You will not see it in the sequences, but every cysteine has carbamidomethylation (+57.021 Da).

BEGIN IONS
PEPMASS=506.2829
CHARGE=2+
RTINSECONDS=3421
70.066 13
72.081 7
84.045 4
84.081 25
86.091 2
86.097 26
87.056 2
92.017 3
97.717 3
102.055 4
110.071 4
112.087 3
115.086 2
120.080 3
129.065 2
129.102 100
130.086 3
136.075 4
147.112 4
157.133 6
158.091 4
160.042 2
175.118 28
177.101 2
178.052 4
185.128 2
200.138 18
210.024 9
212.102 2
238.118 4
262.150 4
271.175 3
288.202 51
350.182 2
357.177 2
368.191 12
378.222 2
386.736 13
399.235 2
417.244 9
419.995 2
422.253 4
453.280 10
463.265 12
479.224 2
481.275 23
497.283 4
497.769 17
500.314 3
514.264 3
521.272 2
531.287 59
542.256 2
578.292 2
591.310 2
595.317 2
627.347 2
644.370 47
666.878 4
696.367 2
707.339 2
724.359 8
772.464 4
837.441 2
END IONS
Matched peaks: y1 +R at 175.118, y2 +I at 288.202, y3 +E at 417.244, y4 +N at 531.287, y5 +I at 644.370, y6 +K at 772.464, y6++ at 386.736, y7++ +A at 422.253, b4 at 368.191, b5 +I at 481.275, b6 +N at 595.317, b7 +E at 724.359, b8 +I at 837.441, y1-NH3 at 158.091, y2-NH3 at 271.175, y3-H2O at 399.235, y4-NH3 at 514.264, y5-NH3 at 627.347, y6-NH3++ at 378.222, b4-H2O at 350.182, b5-H2O at 463.265, b6-NH3 at 578.292, b7-NH3 at 707.339, a1 at 84.045, a3 at 212.102, a5 at 453.280, a7 at 696.367, p-NH3++ at 497.769, int GA at 129.065, int AK at 200.138, int INE at 357.177, imm(K-NH3) at 84.081, imm(L/I) at 86.097, imm(N) at 87.056, imm(E) at 102.055, imm(R-NH3) at 112.087
Top candidate: [-17.0265]-QGAKINEIR
How sure: 0.99
Elemental formula: C43H74N14O14; Calculated mass: 1010.5509 Da; Error: +0.3 ppm; Explained intensity: 67%; Bond coverage: 7 of 8; Precursor neutral mass: 1010.551 Da

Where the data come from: Organisms in this study: Homo sapiens and Mus musculus. Proteolytic enzyme: trypsin. MS instrument: Q Exactive.